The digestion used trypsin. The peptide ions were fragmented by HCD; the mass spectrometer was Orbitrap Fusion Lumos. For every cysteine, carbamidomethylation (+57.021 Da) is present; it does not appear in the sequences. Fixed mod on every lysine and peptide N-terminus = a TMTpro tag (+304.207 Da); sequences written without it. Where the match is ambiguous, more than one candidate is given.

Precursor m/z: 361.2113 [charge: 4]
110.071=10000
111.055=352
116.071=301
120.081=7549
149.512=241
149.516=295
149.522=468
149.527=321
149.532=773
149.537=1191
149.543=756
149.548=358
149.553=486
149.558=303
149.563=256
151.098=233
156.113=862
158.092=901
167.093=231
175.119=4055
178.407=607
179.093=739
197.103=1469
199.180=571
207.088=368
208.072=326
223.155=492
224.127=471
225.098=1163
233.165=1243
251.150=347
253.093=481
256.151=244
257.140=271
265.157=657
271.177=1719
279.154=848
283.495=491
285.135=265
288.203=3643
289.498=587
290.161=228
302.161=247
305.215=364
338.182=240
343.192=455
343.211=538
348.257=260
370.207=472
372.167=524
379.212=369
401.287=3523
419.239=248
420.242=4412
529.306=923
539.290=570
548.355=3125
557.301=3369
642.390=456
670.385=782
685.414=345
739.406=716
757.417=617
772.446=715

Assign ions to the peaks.
mz,ion
175.12,y1+ +R
288.20,y2+ +L
401.29,y3+ +I
548.36,y4+ +F
685.41,y5+ +H
343.21,y5++
772.45,y6+ +S
420.24,b1+ +D
557.30,b2+ +H
279.15,b2++
670.39,b3+ +I
757.42,b4+ +S
379.21,b4++
158.09,y1-NH3+
271.18,y2-NH3+
539.29,b2-H2O+
739.41,b4-H2O+
370.21,b4-H2O++
529.31,a2+
642.39,a3+
197.10,int. SH-CO
207.09,int. SH-H2O
223.16,int. HI-CO
225.10,int. SH
251.15,int. HI
257.14,int. HF-CO
285.14,int. HF
338.18,int. HIS
372.17,int. SHF
110.07,H immonium
120.08,F immonium
305.22,tag ion

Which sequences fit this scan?
DHISHFILR, 99%

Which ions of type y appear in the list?
y1, y2, y3, y4, y5 and y6.

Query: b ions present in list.
b1, b2, b3 and b4.

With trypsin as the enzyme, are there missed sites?
No, none.